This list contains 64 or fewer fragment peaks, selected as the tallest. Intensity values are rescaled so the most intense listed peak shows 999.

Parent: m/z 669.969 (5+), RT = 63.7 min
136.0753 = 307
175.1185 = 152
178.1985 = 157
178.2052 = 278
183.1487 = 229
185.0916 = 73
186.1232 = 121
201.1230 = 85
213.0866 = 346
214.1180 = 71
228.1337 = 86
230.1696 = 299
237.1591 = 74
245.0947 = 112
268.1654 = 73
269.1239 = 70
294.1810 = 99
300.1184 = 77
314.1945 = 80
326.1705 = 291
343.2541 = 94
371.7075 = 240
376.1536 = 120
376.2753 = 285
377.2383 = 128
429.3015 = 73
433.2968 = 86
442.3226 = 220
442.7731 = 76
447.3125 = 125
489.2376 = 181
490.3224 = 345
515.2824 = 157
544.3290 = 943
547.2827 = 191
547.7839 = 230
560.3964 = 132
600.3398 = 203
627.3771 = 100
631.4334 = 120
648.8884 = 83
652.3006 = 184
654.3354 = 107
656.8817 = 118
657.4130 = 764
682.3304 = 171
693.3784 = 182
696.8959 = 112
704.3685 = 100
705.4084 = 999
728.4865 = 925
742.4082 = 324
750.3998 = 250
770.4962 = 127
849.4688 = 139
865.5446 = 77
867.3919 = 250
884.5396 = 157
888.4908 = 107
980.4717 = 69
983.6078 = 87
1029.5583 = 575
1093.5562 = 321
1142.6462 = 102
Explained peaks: y1+ 175.1185 | y6+ 693.3784 | y7+ 750.3998 | y8+ 849.4688 | y10+ 1093.5562 | y10++ 547.2827 | b2+ 429.3015 | b3+ 544.3290 | b4+ 657.4130 | b5+ 770.4962 | b6+ 884.5396 | b6++ 442.7731 | b7+ 983.6078 | b10++ 627.3771 | y10-CH4SO+ 1029.5583 | y10-CH4SO++ 515.2824 | y11-CH4SO+ 1142.6462 | b5-NH3++ 377.2383 | internal GPI 268.1654 | internal NGP 269.1239 | internal SPD 300.1184 | internal PDI 326.1705 | immonium Y 136.0753 | tag ion 230.1696 | y10++ M+1 547.7839
Top hit: K[TMT6plex]ADIINVVNGPITYSPDILPM[Oxidation]VGPHQGVR
Certainty: medium
Other candidates: [TMT6plex]-KADIINVVNGPITYSPDILPM[Oxidation]VGPHQGVR, very low
Positional isomers that this scan does not fully resolve.
Neutral mass: 3344.809 Da

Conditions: Origin (species): Mus musculus. Sample conditions: run type: fraction series; material: liver; genotype: Hlcs floxed; time: 24 h fasted; tmt mix: eGFP-injected control and iCre-injected Hlcs liver knockout; fraction: 7. Protease: trypsin. Measured on Orbitrap Fusion Lumos (HCD).